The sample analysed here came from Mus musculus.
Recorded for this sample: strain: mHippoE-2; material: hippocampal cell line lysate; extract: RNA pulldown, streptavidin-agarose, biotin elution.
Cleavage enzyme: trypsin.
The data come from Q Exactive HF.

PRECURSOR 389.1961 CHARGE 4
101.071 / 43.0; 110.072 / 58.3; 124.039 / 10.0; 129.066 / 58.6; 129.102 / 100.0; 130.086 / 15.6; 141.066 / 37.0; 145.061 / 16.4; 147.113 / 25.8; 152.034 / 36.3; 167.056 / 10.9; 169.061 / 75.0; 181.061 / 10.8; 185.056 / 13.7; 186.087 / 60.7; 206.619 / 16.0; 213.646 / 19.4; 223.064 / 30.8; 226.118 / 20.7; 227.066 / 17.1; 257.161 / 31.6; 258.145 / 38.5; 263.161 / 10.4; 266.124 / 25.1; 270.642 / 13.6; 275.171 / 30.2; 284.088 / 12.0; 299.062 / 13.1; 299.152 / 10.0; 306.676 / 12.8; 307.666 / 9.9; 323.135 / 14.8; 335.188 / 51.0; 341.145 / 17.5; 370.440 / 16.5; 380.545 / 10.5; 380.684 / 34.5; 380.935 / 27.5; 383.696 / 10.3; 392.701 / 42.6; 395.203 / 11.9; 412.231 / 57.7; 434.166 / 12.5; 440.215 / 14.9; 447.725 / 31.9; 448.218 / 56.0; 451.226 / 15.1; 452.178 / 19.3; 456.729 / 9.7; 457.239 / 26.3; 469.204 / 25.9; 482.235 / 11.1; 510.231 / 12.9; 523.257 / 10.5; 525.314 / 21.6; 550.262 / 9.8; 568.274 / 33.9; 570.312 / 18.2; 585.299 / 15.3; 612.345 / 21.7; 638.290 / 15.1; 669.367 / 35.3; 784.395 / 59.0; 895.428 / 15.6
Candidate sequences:
* GQDNKVQN(+0.98)GSLHQK [0.99]
Elemental formula: C63H104N22O24 | Calculated monoisotopic mass: 1552.7594 Da | Intensity explained: 63% | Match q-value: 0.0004 | From protein: YTH domain-containing family protein 1 (Ythdf1, P59326) | Protein positions: 13-26 | Organism: Mus musculus | Residues the ladder does not order: G1-Q2, D3-N4, K5-V6
Identified fragments: 101.07: Q immonium, 110.07: H immonium, 129.10: y1-H2O, 130.09: y1-NH3, 145.06: internal-GS, 147.11: y1, 169.06: b2-NH3, 186.09: b2, 206.62: y3++, 257.16: y2-H2O, 258.15: y2-NH3, 263.16: y4++, 266.12: internal-HQ, 275.17: y2, 284.09: b3-NH3, 306.68: y5++, 335.19: y6++, 380.55: y10+++, 383.70: y7-H2O++, 392.70: y7++, 395.20: y3-NH3, 412.23: y3, 447.73: y8-H2O++, 448.22: y8-NH3++, 456.73: y8++, 457.24: internal-DNKV, 525.31: y4, 570.31: y10++, 612.35: y5, 669.37: y6, 784.40: y7, 895.43: y8-NH3